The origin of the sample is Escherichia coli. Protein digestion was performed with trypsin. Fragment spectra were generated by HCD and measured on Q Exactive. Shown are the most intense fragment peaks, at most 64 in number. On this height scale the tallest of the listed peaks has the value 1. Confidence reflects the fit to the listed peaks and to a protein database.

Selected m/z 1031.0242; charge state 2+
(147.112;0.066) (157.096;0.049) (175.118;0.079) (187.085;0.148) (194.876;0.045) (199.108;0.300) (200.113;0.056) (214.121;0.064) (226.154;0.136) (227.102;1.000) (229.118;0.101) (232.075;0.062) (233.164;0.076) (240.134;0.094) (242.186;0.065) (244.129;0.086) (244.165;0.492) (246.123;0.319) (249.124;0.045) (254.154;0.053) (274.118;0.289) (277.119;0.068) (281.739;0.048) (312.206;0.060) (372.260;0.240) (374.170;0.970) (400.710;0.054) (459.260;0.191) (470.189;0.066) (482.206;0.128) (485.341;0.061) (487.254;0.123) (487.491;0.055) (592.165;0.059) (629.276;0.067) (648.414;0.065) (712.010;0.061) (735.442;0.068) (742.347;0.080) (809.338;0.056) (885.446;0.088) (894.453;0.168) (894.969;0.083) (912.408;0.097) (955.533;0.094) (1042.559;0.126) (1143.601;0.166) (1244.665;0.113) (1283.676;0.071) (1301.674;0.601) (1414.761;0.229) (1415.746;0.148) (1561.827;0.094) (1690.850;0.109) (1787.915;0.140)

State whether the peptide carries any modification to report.
No, there is none to report.

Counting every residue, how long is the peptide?
Residue count: 18.

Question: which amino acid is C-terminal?
Lysine, written K.

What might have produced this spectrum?
- SWPEFIGTTSGYSYIKPK (confidence 99%)

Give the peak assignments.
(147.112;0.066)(y1+) (157.096;0.049)(unknown) (175.118;0.079)(unknown) (187.085;0.148)(unknown) (194.876;0.045)(unknown) (199.108;0.300)(internal PE-CO) (200.113;0.056)(internal PE-CO M+1) (214.121;0.064)(unknown) (226.154;0.136)(y2-H2O+) (227.102;1.000)(internal PE) (229.118;0.101)(unknown) (232.075;0.062)(unknown) (233.164;0.076)(unknown) (240.134;0.094)(unknown) (242.186;0.065)(internal IK) (244.129;0.086)(unknown) (244.165;0.492)(y2+) (246.123;0.319)(a2+) (249.124;0.045)(internal EF-CO) (254.154;0.053)(unknown) (274.118;0.289)(b2+) (277.119;0.068)(internal EF) (281.739;0.048)(unknown) (312.206;0.060)(unknown) (372.260;0.240)(y3+) (374.170;0.970)(internal PEF) (400.710;0.054)(unknown) (459.260;0.191)(unknown) (470.189;0.066)(unknown) (482.206;0.128)(b4-H2O+) (485.341;0.061)(y4+) (487.254;0.123)(internal PEFI) (487.491;0.055)(unknown) (592.165;0.059)(unknown) (629.276;0.067)(b5-H2O+) (648.414;0.065)(y5+) (712.010;0.061)(unknown) (735.442;0.068)(y6+) (742.347;0.080)(b6-H2O+) (809.338;0.056)(unknown) (885.446;0.088)(y16-H2O++) (894.453;0.168)(y16++) (894.969;0.083)(unknown) (912.408;0.097)(unknown) (955.533;0.094)(y8+) (1042.559;0.126)(y9+) (1143.601;0.166)(y10+) (1244.665;0.113)(y11+) (1283.676;0.071)(y12-H2O+) (1301.674;0.601)(y12+) (1414.761;0.229)(y13+) (1415.746;0.148)(unknown) (1561.827;0.094)(y14+) (1690.850;0.109)(y15+) (1787.915;0.140)(y16+)

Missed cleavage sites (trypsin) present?
Zero.

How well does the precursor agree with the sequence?
Computed m/z 1031.0200, giving +4.1 ppm error.